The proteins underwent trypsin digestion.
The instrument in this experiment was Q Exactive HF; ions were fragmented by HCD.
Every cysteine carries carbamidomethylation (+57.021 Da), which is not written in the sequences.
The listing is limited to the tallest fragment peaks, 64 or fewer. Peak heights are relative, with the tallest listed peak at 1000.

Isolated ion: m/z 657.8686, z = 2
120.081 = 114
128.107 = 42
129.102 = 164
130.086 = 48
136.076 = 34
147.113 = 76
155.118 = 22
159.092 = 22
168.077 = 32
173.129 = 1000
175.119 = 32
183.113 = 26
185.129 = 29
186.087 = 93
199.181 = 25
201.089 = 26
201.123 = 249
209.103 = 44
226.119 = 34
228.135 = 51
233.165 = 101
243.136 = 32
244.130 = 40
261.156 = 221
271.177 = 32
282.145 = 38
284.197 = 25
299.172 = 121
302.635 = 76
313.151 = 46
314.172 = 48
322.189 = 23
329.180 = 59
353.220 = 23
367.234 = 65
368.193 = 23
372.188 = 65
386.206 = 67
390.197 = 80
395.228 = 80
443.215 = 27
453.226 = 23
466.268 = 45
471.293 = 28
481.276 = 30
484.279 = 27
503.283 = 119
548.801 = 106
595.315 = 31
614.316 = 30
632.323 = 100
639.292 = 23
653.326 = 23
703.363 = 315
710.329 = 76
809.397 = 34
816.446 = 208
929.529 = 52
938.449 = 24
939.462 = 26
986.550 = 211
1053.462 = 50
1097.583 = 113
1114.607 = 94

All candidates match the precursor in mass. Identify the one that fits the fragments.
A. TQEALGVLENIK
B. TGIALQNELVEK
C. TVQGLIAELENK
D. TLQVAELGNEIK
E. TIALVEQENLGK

Answer: C

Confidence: almost certain, 99%
Annotated peaks: a_2 (173.129), y_6 (703.363), b_2 (201.123), y_2 (261.156), y_9 (986.550), y_7 (816.446), y_1-18 (129.102), int. QGL (299.172), y_4 (503.283), y_10-17 (1097.583), y_10-18^2 (548.801), y_5 (632.323), y_10 (1114.607), int. QG (186.087), y_3 (390.197), y_1 (147.113), b_4 (386.206), y_3-18 (372.188), b_3 (329.180), y_8 (929.529), int. VQ (228.135), int. IAE (314.172), y_1-17 (130.086), y_2-17 (244.130), int. EL (243.136), y_5-18 (614.316), b_5-18 (481.276), int. IA (185.129), int. AELE (443.215), b_2-18 (183.113), int. AE (201.089), int. GLI (284.197), b_4-18 (368.193)